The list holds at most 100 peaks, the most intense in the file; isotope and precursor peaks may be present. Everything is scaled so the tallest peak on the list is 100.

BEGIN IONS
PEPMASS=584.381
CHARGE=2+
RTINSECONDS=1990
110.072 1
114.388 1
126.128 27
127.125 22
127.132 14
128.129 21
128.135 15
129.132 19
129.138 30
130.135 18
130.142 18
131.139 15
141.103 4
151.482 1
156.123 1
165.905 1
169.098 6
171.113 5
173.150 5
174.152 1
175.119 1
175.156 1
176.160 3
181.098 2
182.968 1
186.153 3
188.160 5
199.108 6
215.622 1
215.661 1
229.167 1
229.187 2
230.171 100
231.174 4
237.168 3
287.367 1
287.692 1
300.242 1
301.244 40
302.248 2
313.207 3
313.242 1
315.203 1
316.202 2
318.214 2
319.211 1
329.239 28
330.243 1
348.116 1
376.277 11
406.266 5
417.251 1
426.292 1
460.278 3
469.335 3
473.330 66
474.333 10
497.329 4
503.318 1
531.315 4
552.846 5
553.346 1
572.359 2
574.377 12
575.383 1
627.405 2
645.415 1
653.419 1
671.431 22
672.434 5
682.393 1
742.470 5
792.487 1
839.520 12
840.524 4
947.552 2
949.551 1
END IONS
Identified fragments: y1 at 376.277, y2 at 473.330, y3 at 574.377, y4 at 671.431, y5 at 742.470, y6 at 839.520, b1 at 329.239, b2 at 426.292, b3 at 497.329, b6 at 792.487, y4-H2O at 653.419, a1 at 301.244, a3 at 469.335, int(PA-CO) at 141.103, int(PA) at 169.098, int(PT-CO) at 171.113, int(PT-H2O) at 181.098, int(PT) at 199.108, tag ion at 230.171, reporter ion at 126.128, reporter ion at 127.125, reporter ion at 127.132, reporter ion at 128.129, reporter ion at 128.135, reporter ion at 129.132, reporter ion at 129.138, reporter ion at 130.135, reporter ion at 130.142, reporter ion at 131.139, tag ion isotope at 231.174, a1 isotope at 302.248, b1 isotope at 330.243, y2 isotope at 474.333, y3 isotope at 575.383, y4 isotope at 672.434, y6 isotope at 840.524
Candidate peptides:
1. (tmt)-VPAPTPK(tmt) [firm]
Modifications: a TMT 6/10/11-plex tag on the N-terminus and a TMT 6/10/11-plex tag on K7; Elemental formula: C49[13C]8H96N10[15N]2O13; Calculated monoisotopic mass: 1166.7429 Da; Explained intensity: 88%; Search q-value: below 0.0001; Precursor neutral mass: 1166.747 Da; Residues whose order the peaks leave open: none

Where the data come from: Sample from Mus musculus. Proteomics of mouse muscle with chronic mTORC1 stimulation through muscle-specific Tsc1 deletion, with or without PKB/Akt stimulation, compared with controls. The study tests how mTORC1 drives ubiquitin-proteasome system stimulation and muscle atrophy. Digestion of the proteins employed trypsin. MS instrument: Q Exactive HF.